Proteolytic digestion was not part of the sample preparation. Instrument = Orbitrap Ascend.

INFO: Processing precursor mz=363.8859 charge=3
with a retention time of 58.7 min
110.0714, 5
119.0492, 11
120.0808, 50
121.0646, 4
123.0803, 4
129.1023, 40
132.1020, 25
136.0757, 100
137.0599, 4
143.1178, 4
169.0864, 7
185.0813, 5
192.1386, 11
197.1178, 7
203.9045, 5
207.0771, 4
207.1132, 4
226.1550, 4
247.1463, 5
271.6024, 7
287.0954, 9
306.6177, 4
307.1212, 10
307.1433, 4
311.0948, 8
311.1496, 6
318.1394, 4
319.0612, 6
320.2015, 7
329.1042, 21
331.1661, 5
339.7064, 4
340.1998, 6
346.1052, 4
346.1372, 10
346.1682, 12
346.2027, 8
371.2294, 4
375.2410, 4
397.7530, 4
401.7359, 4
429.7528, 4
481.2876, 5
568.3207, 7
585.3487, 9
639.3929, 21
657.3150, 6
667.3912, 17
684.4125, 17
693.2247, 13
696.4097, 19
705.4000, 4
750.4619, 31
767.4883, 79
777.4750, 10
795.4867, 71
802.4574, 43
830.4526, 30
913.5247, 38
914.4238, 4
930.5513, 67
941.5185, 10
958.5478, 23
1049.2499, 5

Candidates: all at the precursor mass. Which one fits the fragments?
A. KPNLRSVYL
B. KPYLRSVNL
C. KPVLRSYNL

A. Matched b and y ions by option: 7 for A, 3 for B and 3 for C.

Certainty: 98%
Fragment annotation:
| m/z | ion |
|---|---|
| 132.10 | y1 |
| 750.46 | y6 |
| 226.16 | b2 |
| 340.20 | b3 |
| 696.41 | b6 |
| 795.49 | b7 |
| 958.55 | b8 |
| 339.71 | b6-H2O²⁺ |
| 777.48 | b7-H2O |
| 941.52 | b8-NH3 |
| 767.49 | a7 |
| 930.55 | a8 |
| 481.29 | internal-PNLR |
| 568.32 | internal-PNLRS |
| 667.39 | internal-PNLRSV |
| 136.08 | immonium Y |